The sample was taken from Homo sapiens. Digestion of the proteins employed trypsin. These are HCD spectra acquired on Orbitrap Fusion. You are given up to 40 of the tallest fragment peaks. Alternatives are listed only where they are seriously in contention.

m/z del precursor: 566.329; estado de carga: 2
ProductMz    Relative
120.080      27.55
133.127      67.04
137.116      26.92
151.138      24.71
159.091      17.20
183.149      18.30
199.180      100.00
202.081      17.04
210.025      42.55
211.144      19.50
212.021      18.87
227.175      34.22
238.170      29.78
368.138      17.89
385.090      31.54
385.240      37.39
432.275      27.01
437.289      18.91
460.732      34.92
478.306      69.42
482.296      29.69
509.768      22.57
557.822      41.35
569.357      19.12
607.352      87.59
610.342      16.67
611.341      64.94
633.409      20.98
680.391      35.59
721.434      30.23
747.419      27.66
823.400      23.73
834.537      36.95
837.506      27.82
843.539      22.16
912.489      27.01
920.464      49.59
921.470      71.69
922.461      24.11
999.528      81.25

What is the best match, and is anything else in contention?
K[+4.0251]SDVEAIFSK[+4.0251]
Match confidence: very high, 99%

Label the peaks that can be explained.
120.080: immonium F
133.127: y1-18
151.138: y1
238.170: y2
385.240: y3
569.357: y5
680.391: y6-18
747.419: b7
912.489: y8
999.528: y9

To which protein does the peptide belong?
Heterogeneous nuclear ribonucleoprotein C-like 1 (HNRNPCL1, O60812), residues 30 to 39; it is shared, with other genes numbering 3.

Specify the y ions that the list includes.
y1, y2, y3, y5, y8 and y9.

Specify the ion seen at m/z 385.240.
The m/z 385.240 peak is y3, meaning the last 3 residues (FSK), charge 1+.

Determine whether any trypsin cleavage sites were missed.
None.